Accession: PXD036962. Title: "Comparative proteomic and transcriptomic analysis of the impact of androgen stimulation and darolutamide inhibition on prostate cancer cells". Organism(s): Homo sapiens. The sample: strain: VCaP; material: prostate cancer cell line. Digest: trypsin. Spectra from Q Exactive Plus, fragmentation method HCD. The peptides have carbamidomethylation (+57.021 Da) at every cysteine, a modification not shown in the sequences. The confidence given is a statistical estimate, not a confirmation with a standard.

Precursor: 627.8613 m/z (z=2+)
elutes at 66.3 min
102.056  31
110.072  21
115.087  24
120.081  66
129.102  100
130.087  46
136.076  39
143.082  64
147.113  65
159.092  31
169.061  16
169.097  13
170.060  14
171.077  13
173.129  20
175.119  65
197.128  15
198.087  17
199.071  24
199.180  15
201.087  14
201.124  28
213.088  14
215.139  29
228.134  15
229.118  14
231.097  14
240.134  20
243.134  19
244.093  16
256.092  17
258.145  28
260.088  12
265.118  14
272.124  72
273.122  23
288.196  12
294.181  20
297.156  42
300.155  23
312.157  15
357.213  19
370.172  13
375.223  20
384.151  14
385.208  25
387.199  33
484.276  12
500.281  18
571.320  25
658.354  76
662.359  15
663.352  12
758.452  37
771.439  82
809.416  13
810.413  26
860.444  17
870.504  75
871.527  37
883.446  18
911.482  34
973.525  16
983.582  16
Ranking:
#1 AAEIVLSALPDR (prob. 99%)
Modifications: none | Molecular formula: C55H95N15O18 | Calculated monoisotopic mass: 1253.6980 Da | Precursor error: +8.0 ppm | Bonds covered: 9 of 11 | Species: Homo sapiens | Stretches of unproven order: P10-D11
Peak assignments:
102.056  31 <immonium E>
110.072  21 <none>
115.087  24 <a(2)>
120.081  66 <none>
129.102  100 <none>
130.087  46 <none>
136.076  39 <none>
143.082  64 <b(2)>
147.113  65 <none>
159.092  31 <none>
169.061  16 <none>
169.097  13 <none>
170.060  14 <none>
171.077  13 <none>
173.129  20 <none>
175.119  65 <y(1)>
197.128  15 <none>
198.087  17 <none>
199.071  24 <none>
199.180  15 <none>
201.087  14 <none>
201.124  28 <none>
213.088  14 <none>
215.139  29 <none>
228.134  15 <none>
229.118  14 <none>
231.097  14 <none>
240.134  20 <none>
243.134  19 <none>
244.093  16 <none>
256.092  17 <none>
258.145  28 <none>
260.088  12 <none>
265.118  14 <none>
272.124  72 <b(3)>
273.122  23 <y(2)-17>
288.196  12 <none>
294.181  20 <none>
297.156  42 <none>
300.155  23 <none>
312.157  15 <none>
357.213  19 <a(4)>
370.172  13 <y(3)-17>
375.223  20 <none>
384.151  14 <none>
385.208  25 <b(4)>
387.199  33 <y(3)>
484.276  12 <b(5)>
500.281  18 <y(4)>
571.320  25 <y(5)>
658.354  76 <y(6)>
662.359  15 <none>
663.352  12 <none>
758.452  37 <none>
771.439  82 <y(7)>
809.416  13 <none>
810.413  26 <none>
860.444  17 <none>
870.504  75 <y(8)>
871.527  37 <none>
883.446  18 <none>
911.482  34 <none>
973.525  16 <none>
983.582  16 <y(9)>